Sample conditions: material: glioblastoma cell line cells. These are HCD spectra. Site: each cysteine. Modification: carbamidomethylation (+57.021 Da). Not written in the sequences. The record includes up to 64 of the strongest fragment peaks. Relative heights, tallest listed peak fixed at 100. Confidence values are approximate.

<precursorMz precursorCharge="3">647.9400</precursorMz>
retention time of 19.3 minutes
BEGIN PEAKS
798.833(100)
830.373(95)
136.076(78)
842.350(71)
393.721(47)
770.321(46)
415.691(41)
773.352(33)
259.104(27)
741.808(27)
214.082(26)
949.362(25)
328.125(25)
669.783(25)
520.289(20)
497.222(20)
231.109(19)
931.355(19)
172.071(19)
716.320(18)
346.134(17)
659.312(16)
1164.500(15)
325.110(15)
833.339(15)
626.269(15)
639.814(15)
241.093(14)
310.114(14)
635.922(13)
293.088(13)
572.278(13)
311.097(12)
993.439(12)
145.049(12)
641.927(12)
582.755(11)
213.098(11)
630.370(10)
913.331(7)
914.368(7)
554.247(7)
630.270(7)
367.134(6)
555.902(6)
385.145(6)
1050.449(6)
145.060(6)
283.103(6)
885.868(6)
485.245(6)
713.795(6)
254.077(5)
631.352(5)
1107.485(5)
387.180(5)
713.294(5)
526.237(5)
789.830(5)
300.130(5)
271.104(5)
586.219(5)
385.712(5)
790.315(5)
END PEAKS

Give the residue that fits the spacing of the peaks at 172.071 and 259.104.
The gap is 87.033, which matches serine (S), residue mass 87.032.

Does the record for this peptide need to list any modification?
No, none.

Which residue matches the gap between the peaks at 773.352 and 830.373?
The separation is 57.021, consistent with glycine (G) at residue mass 57.021.

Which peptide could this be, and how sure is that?
1) GGGSSGGGSSSGGGYGGGSSSGGHK (0.99)

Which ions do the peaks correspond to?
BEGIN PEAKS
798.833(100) [y20++]
830.373(95) [y10+]
136.076(78) [Y immonium]
842.350(71) [y21++]
393.721(47) [?]
770.321(46) [y19++]
415.691(41) [y10++]
773.352(33) [y9+]
259.104(27) [b4+]
741.808(27) [y18++]
214.082(26) [?]
949.362(25) [b14+]
328.125(25) [b5-H2O+]
669.783(25) [y16++]
520.289(20) [?]
497.222(20) [y11++]
231.109(19) [a4+]
931.355(19) [b14-H2O+]
172.071(19) [b3+]
716.320(18) [y8+]
346.134(17) [b5+]
659.312(16) [y7+]
1164.500(15) [y14+]
325.110(15) [?]
833.339(15) [y21-H2O++]
626.269(15) [y15++]
639.814(15) [?]
241.093(14) [b4-H2O+]
310.114(14) [?]
635.922(13) [?]
293.088(13) [?]
572.278(13) [y6+]
311.097(12) [?]
993.439(12) [y11+]
145.049(12) [?]
641.927(12) [prec-H2O+++]
582.755(11) [y14++]
213.098(11) [?]
630.370(10) [?]
913.331(7) [?]
914.368(7) [y23++]
554.247(7) [y13++]
630.270(7) [?]
367.134(6) [?]
555.902(6) [?]
385.145(6) [b6-H2O+]
1050.449(6) [y12+]
145.060(6) [internal GS]
283.103(6) [?]
885.868(6) [y22++]
485.245(6) [y5+]
713.795(6) [y17++ 13C]
254.077(5) [?]
631.352(5) [?]
1107.485(5) [y13+]
387.180(5) [y9++]
713.294(5) [y17++]
526.237(5) [?]
789.830(5) [y20-H2O++]
300.130(5) [?]
271.104(5) [?]
586.219(5) [b9-H2O+]
385.712(5) [?]
790.315(5) [y20-NH3++]
END PEAKS

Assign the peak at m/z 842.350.
The ion y21++ gives the peak at m/z 842.350; it corresponds to the last 21 residues (SGGGSSSGGGYGGGSSSGGHK), charge 2+.

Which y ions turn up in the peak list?
y5, y6, y7, y8, y9, y10, y11, y12, y13, y14, y15, y16, y17, y18, y19, y20, y21, y22 and y23.

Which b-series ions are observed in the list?
b3, b4, b5 and b14.

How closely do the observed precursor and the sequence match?
The m/z calculates to 647.9354, so the error is +7.0 ppm.